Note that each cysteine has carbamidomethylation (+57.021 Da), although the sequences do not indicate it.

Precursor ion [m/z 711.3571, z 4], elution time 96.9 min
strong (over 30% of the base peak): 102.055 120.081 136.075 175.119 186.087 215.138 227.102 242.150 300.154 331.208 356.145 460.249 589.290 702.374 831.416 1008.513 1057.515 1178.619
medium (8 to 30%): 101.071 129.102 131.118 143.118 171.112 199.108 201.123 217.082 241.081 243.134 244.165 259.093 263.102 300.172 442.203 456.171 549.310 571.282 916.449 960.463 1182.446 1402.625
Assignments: 175.12 = y1 | 331.21 = y3 | 460.25 = y4 | 589.29 = y5 | 702.37 = y6 | 831.42 = y7 | 960.46 = y8 | 1057.52 = y9 | 1402.63 = y12 | 186.09 = b2 | 442.20 = b5 | 916.45 = b9 | 571.28 = y5-H2O | 143.12 = internal-AV-CO | 171.11 = internal-AV | 199.11 = internal-EP-CO | 215.14 = internal-EI-CO | 217.08 = internal-SE | 227.10 = internal-EP | 241.08 = internal-EE-H2O | 242.15 = internal-LQ | 243.13 = internal-EI | 259.09 = internal-EE | 263.10 = internal-FD | 356.15 = internal-EEP | 101.07 = immonium Q | 102.06 = immonium E | 120.08 = immonium F
Possible peptides:
1) GQANAVFDILAVLQSEEPEEIEEGVR - very likely, 90%
Formula: C123H196N32O45
Monoisotopic mass: 2841.4032 Da
Share of listed intensity explained: 78%
Bonds covered: 12 of 25
Source protein: Nucleolar complex protein 4 homolog (Noc4l, Q8BHY2)
Location: 26-51
Species: Mus musculus
Order not shown by the fragments: G1-Q2, A3-A5, V6-I9, L10-Q14, S15-E17, G24-V25

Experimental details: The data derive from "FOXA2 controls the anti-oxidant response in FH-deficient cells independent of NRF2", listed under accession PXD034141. The sample was taken from Mus musculus. Sample details: strain: Fh1-/- clone 1 cell line; material: cells; genotype: Fh1 knockout; time: 48 hours culture; extract: RIME immunoprecipitation, on-bead tryptic digest. Digestion was done with trypsin. Spectra were acquired by HCD fragmentation; the instrument was Q Exactive HF.